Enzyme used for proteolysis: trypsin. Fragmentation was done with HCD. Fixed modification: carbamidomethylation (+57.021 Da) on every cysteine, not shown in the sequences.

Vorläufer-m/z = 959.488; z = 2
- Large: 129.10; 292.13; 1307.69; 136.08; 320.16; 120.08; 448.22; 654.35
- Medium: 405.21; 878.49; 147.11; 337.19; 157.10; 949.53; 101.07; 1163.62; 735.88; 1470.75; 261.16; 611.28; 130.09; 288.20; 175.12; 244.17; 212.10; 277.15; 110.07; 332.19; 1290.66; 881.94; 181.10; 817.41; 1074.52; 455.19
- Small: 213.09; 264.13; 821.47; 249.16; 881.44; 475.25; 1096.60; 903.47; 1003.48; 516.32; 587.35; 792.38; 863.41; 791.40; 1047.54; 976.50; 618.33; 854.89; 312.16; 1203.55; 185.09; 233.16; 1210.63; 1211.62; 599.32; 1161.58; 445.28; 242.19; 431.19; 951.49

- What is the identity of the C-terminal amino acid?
  Lysine, symbol K.

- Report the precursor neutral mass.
  1916.961 Da, which is the difference m/z − 1.00728 multiplied by 2.

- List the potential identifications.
  [Carbamyl]-LYQYPNFAGPHAALANK
Confidence in the match: high

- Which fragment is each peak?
  - 101.07: imm(Q)
- 110.07: imm(H)
- 120.08: imm(F)
- 129.10: a_1
- 130.09: y_1-NH3
- 136.08: imm(Y)
- 147.11: y_1
- 157.10: b_1
- 212.10: internal PN
- 261.16: y_2
- 264.13: internal YQ-CO
- 292.13: internal YQ
- 320.16: b_2
- 332.19: y_3
- 431.19: b_3-NH3
- 445.28: y_4
- 448.22: b_3
- 455.19: internal YQY
- 516.32: y_5
- 587.35: y_6
- 611.28: b_4
- 654.35: y_13^2
- 735.88: y_14^2
- 791.40: y_15-NH3^2
- 821.47: y_8
- 878.49: y_9
- 881.44: y_16^2
- 881.94: y_16^2 13C
- 949.53: y_10
- 1096.60: y_11
- 1210.63: y_12
- 1290.66: y_13-NH3
- 1307.69: y_13
- 1470.75: y_14

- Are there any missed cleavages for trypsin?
  It has none.

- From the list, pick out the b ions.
  b1, b2, b3 and b4.

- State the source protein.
  Eukaryotic translation initiation factor 2A (EIF2A, Q9BY44), residues 200 to 216.